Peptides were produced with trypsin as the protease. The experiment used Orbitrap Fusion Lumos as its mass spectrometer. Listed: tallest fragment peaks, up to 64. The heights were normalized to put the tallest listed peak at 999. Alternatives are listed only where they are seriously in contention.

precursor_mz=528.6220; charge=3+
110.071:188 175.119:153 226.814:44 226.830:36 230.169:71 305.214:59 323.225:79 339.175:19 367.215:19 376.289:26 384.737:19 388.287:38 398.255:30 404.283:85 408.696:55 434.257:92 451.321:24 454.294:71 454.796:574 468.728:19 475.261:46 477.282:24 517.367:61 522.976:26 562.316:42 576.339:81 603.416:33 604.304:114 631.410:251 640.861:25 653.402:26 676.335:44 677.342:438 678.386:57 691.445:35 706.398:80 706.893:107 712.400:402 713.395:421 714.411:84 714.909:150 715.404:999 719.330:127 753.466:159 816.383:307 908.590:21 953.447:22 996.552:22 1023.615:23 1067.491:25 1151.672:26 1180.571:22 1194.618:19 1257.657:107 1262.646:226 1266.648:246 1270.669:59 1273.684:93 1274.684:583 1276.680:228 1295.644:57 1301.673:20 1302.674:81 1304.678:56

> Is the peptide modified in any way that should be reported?
Yes, the peptide has a TMTpro tag on the N-terminus.

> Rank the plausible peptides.
[TMTpro]-VLNHPDETQAR 0.99

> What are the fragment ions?
y(1) 175.119 | y(4) 475.261 | y(5) 604.304 | y(6) 719.330 | y(7) 816.383 | y(7)++ 408.696 | y(8) 953.447 | y(9) 1067.491 | y(10) 1180.571 | b(1) 404.283 | b(2) 517.367 | b(3) 631.410 | b(4)++ 384.737 | a(1) 376.289 | a(3) 603.416 | Imm-H 110.071 | tag ion 305.214
Likely co-fragmented peptide: [TMTpro]-EQDISTK[TMTpro]R (3+, m/z 528.98): b(2) 562.316 | b(3) 677.342 | y(5) 908.590 | y(6) 1023.615 | y(7) 1151.672